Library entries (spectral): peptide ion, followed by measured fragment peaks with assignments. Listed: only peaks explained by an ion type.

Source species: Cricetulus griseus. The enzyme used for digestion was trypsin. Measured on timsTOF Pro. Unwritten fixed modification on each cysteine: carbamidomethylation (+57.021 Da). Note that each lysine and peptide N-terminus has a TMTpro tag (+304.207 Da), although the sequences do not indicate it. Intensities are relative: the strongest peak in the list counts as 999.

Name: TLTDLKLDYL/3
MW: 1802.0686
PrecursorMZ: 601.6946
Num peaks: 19
136.077 999 Imm-Y
295.165 27 y2+
305.216 163 whole tag
378.267 48 a1+
406.262 193 b1+
491.354 43 a2+
501.336 38 b2-H2O+
519.347 139 b2+
620.391 91 b3+
634.352 14 y8-NH3++
661.416 146 internal-DLK
717.405 66 b4-H2O+
735.416 547 b4+
774.501 38 internal-DLKL
820.506 27 a5+
848.504 91 b5+
955.571 14 y5+
1280.803 520 b6+
1508.916 81 b8+
Confidence: 0.99